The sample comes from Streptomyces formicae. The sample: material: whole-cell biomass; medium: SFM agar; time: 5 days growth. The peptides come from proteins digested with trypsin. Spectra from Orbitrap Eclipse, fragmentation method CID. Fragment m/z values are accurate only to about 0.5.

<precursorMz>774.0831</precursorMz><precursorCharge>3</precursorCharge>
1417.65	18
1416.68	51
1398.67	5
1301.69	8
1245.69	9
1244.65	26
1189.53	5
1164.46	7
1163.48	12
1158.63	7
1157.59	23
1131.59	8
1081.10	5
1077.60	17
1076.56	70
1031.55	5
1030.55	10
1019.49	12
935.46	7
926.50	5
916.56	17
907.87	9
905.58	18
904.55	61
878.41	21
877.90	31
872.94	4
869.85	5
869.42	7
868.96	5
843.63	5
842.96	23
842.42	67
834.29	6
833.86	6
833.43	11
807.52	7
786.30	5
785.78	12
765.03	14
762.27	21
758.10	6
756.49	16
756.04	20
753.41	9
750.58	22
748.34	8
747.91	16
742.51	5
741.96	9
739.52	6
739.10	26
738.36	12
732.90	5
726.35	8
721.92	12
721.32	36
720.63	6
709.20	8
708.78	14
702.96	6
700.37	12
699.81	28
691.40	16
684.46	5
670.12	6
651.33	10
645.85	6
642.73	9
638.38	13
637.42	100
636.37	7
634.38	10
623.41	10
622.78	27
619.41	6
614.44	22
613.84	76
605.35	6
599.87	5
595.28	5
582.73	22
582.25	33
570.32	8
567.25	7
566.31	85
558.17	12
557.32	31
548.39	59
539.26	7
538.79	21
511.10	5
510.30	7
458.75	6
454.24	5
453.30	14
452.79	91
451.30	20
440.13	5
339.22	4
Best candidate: [+304.2071]-AGNSGPGANTIGDPGLADK[+304.2071], confident, 99%
Modified residues: a TMTpro tag on the N-terminus and a TMTpro tag on K19; Calculated monoisotopic mass: 2319.2316 Da; Precursor error: -1.8 ppm; Intensity explained: 63%; Bonds covered: 14 of 18; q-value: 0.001; Species: Streptomyces formicae; Termini: one end was not made by the enzyme
Assignments: 451.30 [y1]; 566.31 [y2]; 637.42 [y3]; 750.58 [y4]; 807.52 [y5]; 904.55 [y6]; 452.79 [y6²⁺]; 1019.49 [y7]; 510.30 [y7²⁺]; 1076.56 [y8]; 538.79 [y8²⁺]; 1189.53 [y9]; 595.28 [y9²⁺]; 645.85 [y10²⁺]; 702.96 [y11²⁺]; 738.36 [y12²⁺]; 634.38 [b4]; 691.40 [b5]; 916.56 [b8]; 1030.55 [b9]; 1131.59 [b10]; 1244.65 [b11]; 622.78 [b11²⁺]; 1301.69 [b12]; 651.33 [b12²⁺]; 1416.68 [b13]; 708.78 [b13²⁺]; 785.78 [b15²⁺]; 842.42 [b16²⁺]; 877.90 [b17²⁺]; 619.41 [y3-H2O]; 557.32 [b10-H2O²⁺]; 613.84 [b11-H2O²⁺]; 1398.67 [b13-H2O]; 699.81 [b13-H2O²⁺]; 748.34 [b14-H2O²⁺]; 833.43 [b16-H2O²⁺]; 868.96 [b17-H2O²⁺]; 926.50 [b18-H2O²⁺]; 567.25 [y2 13C]; 638.38 [y3 13C]; 905.58 [y6 13C]; 1031.55 [b9 13C]; 1077.60 [y8 13C]; 1245.69 [b11 13C]; 1417.65 [b13 13C]